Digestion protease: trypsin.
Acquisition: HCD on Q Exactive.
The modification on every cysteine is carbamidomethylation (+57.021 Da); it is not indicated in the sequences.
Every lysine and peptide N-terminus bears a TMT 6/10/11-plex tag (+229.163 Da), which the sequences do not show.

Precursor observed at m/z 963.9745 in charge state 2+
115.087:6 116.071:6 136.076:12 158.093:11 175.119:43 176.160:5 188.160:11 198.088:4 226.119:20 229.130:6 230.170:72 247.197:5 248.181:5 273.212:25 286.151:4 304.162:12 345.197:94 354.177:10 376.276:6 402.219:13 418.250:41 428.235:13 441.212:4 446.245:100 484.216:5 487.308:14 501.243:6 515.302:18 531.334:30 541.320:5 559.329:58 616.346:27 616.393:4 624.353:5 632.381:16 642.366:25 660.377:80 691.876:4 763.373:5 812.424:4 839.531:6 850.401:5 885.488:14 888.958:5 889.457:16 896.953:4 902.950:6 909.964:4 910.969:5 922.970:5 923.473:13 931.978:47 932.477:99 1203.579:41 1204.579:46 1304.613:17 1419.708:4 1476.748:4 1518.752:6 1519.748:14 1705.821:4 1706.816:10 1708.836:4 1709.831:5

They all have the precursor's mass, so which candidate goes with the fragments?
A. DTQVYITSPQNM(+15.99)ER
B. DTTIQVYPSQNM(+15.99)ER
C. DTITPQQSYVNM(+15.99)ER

Final answer: C, DTITPQQSYVNM(+15.99)ER. b and y ion matches: 5 for A, 6 for B and 8 for C.

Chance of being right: 0.99
Fragment ions:
136.08  Imm-Y
158.09  y1-NH3
175.12  y1
226.12  int(PQ)
230.17  tag ion
286.15  y2-H2O
304.16  y2
345.20  b1
354.18  int(PQQ)
418.25  a2
428.24  b2-H2O
441.21  int(PQQS)
446.25  b2
501.24  y4-CH4SO
531.33  a3
541.32  b3-H2O
559.33  b3
632.38  a4
642.37  b4-H2O
660.38  b4
763.37  y6-CH4SO
850.40  y7-CH4SO
885.49  b6
931.98  precursor-CH4SO^2
932.48  precursor-CH4SO^2 M+1
1203.58  y10-CH4SO
1204.58  y10-CH4SO M+1
1476.75  b11
1518.75  y13-CH4SO